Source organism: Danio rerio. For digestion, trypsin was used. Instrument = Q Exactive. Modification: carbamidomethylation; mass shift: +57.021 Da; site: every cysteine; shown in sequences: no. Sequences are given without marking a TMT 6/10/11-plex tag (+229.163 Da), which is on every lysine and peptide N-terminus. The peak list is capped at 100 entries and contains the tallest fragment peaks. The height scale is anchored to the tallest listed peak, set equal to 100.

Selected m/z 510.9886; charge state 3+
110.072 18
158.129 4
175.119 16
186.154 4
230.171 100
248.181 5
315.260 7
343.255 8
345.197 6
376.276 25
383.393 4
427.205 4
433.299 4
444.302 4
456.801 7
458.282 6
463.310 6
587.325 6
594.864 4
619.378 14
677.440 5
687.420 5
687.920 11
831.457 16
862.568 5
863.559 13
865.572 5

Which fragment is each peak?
{"intact tag": 230.171, "y1": 376.276, "y5": 831.457, "y3": 619.378, "b1": 343.255, "b4^2": 456.801, "a1": 315.260, "y6^2": 594.864, "y2": 433.299}

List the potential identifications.
- IKPDWGK, 0.99